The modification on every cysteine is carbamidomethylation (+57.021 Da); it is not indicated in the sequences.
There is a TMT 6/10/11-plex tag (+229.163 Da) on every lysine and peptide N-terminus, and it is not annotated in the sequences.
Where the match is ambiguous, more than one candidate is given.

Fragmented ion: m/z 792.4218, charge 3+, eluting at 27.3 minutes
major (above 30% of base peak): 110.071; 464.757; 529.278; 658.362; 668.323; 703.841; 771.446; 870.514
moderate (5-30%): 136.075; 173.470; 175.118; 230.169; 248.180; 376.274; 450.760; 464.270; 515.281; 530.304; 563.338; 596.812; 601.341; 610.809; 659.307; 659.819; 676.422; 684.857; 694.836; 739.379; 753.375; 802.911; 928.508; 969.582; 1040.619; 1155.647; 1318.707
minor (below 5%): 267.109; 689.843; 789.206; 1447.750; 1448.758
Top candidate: YAVIDHEYDAVVIGAGGAGLR
Estimated confidence: almost certain, 99%
Theoretical neutral mass: 2374.2484 Da
Precursor mass error: -2.0 ppm
Backbone bonds with an ion: 14 of 20
Explained peaks:
175.118 y1+ +R
530.304 y6+
601.341 y7+ +A
658.362 y8+ +G
771.446 y9+ +I
870.514 y10+ +V
969.582 y11+ +V
1040.619 y12+ +A
1155.647 y13+ +D
1318.707 y14+ +Y
1447.750 y15+ +E
464.270 b2+ +YA
563.338 b3+ +V
676.422 b4+ +I
928.508 b6+ +DH
464.757 b6++
529.278 b7++ +E
610.809 b8++ +Y
668.323 b9++ +D
703.841 b10++ +A
753.375 b11++ +V
802.911 b12++ +V
694.836 b10-H2O++
267.109 internal HE
110.071 immonium H
136.075 immonium Y
230.169 intact tag
1448.758 y15+ M+1

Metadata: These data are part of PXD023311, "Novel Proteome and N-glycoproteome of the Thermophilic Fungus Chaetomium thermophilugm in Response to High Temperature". The biological source of the sample is Thermochaetoides thermophila. Conditions of this sample: strain: CGMCC 3.17990; material: mycelium; medium: CCM medium; time: 3 days growth; temperature: 30, 50 and 55 °C mixed in one TMT set; fraction: 10. The proteins were cleaved with trypsin. The spectra come from Q Exactive Plus, and fragmentation was by HCD.